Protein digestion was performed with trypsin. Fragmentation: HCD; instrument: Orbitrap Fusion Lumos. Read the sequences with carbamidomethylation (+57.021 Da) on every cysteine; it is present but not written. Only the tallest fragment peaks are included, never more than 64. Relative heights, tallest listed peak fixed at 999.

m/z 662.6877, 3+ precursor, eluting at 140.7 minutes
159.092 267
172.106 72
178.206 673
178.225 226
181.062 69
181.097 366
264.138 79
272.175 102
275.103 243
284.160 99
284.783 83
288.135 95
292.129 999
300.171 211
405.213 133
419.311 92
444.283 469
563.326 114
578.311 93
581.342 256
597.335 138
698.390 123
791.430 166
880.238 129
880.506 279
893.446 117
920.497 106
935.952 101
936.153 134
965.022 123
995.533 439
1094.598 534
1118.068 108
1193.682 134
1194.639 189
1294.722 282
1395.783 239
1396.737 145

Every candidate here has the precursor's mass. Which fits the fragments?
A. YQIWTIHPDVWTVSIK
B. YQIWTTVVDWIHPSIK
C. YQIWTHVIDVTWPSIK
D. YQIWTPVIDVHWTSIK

Option: B; peptide: YQIWTTVVDWIHPSIK. Compare the matched b and y ions: 6 for A, 13 for B, 7 for C and 6 for D.

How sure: 99%
Ion assignments: immonium W at 159.092, a(2) at 264.138, internal IW-CO at 272.175, b(2)-NH3 at 275.103, internal WT at 288.135, b(2) at 292.129, internal IW at 300.171, b(3) at 405.213, y(4) at 444.283, y(5)-H2O at 563.326, y(5) at 581.342, y(10)²⁺ at 597.335, y(12)²⁺ at 698.390, y(13)²⁺ at 791.430, y(7) at 880.506, y(8) at 995.533, y(9) at 1094.598, y(10) at 1193.682, y(11) at 1294.722, y(12) at 1395.783